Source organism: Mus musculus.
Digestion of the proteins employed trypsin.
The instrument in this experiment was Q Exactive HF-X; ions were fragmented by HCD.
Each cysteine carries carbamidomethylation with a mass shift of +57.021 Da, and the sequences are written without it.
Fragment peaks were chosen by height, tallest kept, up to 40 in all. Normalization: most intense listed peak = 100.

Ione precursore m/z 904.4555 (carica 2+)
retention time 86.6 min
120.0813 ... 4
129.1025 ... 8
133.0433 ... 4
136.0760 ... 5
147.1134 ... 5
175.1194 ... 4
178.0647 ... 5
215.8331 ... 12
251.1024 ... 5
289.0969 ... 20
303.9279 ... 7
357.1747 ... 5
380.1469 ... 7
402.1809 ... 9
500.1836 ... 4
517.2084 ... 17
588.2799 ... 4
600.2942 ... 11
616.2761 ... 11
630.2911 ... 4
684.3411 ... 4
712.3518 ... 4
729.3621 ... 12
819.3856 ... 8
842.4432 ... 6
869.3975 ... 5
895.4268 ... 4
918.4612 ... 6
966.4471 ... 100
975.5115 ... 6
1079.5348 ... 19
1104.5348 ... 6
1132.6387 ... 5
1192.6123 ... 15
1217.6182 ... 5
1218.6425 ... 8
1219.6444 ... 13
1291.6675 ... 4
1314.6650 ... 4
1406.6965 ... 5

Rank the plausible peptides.
CQLDVLLPGPDCPAPR
Assignment confidence: probable

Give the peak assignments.
966.4471 y9, 289.0969 b2, 1079.5348 y10, 517.2084 b4, 1192.6123 y11, 729.3621 b6, 600.2942 y5, 616.2761 b5, 402.1809 b3, 842.4432 b7, 869.3975 y8, 1406.6965 y13, 357.1747 internal-QLD, 500.1836 b4-NH3, 175.1194 y1, 588.2799 a5, 133.0433 a1

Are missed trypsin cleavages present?
Missed cleavages: none.